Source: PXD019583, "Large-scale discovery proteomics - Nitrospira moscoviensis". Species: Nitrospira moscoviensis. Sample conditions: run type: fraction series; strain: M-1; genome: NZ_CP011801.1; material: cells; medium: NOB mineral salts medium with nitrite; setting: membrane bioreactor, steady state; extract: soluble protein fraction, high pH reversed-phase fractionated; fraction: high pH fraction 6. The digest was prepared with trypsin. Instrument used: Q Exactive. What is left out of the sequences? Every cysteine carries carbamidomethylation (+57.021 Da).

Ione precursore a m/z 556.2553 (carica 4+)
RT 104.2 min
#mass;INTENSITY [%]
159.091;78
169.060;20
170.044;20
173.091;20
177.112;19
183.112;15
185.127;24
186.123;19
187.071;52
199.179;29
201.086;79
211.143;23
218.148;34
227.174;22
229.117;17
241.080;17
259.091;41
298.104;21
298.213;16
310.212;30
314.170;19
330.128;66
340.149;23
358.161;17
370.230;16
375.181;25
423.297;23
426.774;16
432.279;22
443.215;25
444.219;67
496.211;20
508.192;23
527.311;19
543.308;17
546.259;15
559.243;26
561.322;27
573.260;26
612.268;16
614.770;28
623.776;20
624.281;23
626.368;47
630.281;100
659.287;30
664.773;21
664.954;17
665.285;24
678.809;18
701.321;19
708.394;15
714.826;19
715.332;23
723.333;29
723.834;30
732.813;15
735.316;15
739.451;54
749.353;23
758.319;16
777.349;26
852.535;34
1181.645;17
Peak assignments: 159.091 is Imm-W | 173.091 is b(2)+ | 218.148 is y(2)+ | 314.170 is LAE internal | 432.279 is y(4)+ | 444.219 is b(4)+ | 508.192 is b(9)++ | 543.308 is y(5)-H2O+ | 561.322 is y(5)+ | 573.260 is b(5)+ | 612.268 is b(6)-H2O+ | 630.281 is b(6)+ | 664.773 is b(12)++ | 678.809 is y(11)-H2O++ | 708.394 is y(6)+ | 723.333 is y(12)++ | 723.834 is y(12)++ isotope | 749.353 is a(7)+ | 777.349 is b(7)+
Plausible peptides:
  TARDEGFAELAEWFETLAK, carrying a calcium ion in place of two protons (+37.947 Da) at an undetermined site (confidence 90%)
Measured neutral mass: 2220.992 Da